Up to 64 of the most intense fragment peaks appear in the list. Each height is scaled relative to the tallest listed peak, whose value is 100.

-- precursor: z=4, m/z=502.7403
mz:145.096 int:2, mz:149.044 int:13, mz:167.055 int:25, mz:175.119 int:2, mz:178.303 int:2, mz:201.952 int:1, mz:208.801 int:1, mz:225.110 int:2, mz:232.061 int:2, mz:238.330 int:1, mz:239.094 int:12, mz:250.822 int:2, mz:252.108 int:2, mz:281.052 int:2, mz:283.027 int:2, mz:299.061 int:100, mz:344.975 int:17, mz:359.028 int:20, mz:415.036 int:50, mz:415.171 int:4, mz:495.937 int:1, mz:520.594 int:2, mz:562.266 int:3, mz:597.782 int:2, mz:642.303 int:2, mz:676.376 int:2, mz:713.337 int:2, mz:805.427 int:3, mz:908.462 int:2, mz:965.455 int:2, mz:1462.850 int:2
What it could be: {"(cam)-GHYLNATAGTC(cam)EEMIKR": "40%", "another sequence or form": "60%"}
Precursor neutral mass: 2006.932 Da
Assigned peaks:
ion	m/z
y1	175.12
b2	252.11
b3	415.17
y9 2+	562.27
y10 2+	597.78
b5	642.30
y5	676.38
b6	713.34
y6	805.43
y7	965.46

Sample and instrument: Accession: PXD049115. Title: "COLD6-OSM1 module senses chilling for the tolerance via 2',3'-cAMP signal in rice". This one is from Oryza sativa. Digestion was done with trypsin. Instrument: Orbitrap Fusion Lumos (fragmentation by HCD).